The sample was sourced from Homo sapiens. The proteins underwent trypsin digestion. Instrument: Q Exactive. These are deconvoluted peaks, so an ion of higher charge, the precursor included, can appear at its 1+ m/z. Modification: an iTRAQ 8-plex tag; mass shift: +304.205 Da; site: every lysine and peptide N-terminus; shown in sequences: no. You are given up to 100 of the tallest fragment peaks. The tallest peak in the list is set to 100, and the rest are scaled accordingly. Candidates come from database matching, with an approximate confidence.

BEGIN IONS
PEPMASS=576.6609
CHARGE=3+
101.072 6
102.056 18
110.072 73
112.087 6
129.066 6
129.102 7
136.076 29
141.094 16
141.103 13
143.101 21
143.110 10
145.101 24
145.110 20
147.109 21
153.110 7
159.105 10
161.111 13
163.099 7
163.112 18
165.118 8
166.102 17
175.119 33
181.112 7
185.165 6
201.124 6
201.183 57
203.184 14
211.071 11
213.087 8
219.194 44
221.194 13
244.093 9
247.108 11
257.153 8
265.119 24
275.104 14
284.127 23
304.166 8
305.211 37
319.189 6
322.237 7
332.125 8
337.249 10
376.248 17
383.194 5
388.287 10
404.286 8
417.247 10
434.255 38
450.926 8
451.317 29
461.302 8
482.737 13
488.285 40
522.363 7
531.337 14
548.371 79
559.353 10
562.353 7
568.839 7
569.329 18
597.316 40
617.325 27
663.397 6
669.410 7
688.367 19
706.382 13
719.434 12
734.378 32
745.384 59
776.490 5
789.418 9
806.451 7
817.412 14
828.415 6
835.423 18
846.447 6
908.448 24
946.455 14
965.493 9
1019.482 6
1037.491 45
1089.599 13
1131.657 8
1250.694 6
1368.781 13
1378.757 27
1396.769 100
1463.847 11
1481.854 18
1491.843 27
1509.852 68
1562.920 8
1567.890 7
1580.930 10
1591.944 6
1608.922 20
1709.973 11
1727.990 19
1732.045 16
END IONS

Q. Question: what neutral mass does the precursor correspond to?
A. In daltons, 1726.961, from (m/z − 1.00728) × 3.

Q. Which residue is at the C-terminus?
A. Threonine (T)

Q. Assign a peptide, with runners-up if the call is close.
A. EYHTEKLVT
Confidence in the match: 99%

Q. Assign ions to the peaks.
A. 102.056 is y1-H2O, 110.072 is Imm-H, 136.076 is Imm-Y, 201.124 is y2-H2O, 305.211 is intact tag, 434.255 is b1, 482.737 is b5²⁺, 569.329 is a2, 597.316 is b2, 663.397 is int TEK, 706.382 is a3, 734.378 is b3, 776.490 is int TEKL, 817.412 is b4-H2O, 835.423 is b4, 946.455 is b5-H2O, 1131.657 is y7, 1368.781 is a6, 1378.757 is b6-H2O, 1396.769 is b6, 1481.854 is a7, 1491.843 is b7-H2O, 1509.852 is b7, 1580.930 is a8, 1608.922 is b8, 1727.990 is precursor

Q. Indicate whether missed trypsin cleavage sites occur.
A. Yes, 1: after K6.

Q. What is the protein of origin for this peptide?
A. Fibrinogen alpha chain (FGA, P02671), residues 427 to 435.

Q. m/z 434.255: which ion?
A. For m/z 434.255, the assignment is b1: the first residue (E), charge 1+.

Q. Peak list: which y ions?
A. y7.